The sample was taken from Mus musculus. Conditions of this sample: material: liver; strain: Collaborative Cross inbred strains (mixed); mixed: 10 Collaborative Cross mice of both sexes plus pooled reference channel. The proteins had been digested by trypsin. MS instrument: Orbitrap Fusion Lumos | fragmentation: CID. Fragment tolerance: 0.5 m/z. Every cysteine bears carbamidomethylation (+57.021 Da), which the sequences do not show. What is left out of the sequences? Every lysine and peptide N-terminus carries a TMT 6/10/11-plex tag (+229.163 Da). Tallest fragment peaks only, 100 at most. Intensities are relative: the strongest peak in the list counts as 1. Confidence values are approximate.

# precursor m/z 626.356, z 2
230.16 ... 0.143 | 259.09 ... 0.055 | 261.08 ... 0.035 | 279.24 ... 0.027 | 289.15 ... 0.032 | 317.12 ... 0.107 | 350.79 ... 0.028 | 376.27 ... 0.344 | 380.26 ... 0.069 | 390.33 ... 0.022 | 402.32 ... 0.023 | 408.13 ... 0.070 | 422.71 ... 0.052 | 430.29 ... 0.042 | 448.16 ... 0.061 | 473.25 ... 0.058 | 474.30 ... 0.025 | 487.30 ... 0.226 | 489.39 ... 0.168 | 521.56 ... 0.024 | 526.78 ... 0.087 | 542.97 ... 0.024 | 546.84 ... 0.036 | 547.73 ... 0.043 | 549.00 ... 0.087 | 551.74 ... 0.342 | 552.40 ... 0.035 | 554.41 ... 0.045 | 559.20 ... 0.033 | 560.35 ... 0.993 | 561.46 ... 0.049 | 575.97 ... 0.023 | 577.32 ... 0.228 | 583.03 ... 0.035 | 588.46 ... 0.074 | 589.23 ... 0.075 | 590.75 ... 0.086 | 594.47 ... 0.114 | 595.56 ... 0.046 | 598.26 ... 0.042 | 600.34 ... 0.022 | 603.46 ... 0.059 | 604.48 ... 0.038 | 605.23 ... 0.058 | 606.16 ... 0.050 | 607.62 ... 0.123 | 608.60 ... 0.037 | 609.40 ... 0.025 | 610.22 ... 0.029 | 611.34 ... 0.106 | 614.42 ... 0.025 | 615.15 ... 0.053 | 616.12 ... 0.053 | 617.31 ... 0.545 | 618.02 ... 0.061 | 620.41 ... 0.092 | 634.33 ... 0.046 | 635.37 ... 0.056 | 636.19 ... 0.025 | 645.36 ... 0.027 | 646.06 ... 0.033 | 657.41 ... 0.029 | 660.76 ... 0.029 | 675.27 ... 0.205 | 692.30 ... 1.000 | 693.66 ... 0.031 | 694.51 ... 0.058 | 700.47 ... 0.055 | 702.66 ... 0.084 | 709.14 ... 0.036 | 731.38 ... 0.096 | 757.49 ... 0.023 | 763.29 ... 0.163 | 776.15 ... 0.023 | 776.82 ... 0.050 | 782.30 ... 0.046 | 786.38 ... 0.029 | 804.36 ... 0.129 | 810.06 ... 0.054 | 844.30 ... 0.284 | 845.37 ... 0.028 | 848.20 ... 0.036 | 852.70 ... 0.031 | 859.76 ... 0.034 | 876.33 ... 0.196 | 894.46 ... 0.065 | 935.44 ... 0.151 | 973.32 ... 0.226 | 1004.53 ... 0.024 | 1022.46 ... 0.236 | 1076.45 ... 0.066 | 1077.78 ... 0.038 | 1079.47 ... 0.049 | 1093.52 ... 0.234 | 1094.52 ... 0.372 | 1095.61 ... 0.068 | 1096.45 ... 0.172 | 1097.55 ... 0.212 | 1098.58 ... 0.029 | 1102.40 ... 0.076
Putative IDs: {"SMEDALK": "99%"}
Formula: C48[13C]8H96N10[15N]2O17S
Calculated mass: 1250.6946 Da
Share of listed intensity explained: 43%
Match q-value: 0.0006
Organism: Mus musculus
Explained peaks:
376.27  y1+
489.39  y2+
560.35  y3+
804.36  y5+
935.44  y6+
317.12  b1+
448.16  b2+
577.32  b3+
692.30  b4+
763.29  b5+
876.33  b6+
657.41  y4-H2O+
786.38  y5-H2O+
559.20  b3-H2O+
289.15  a1+
675.27  y4+ or b4-NH3+
617.31  precursor-H2O++
561.46  y3+ 13C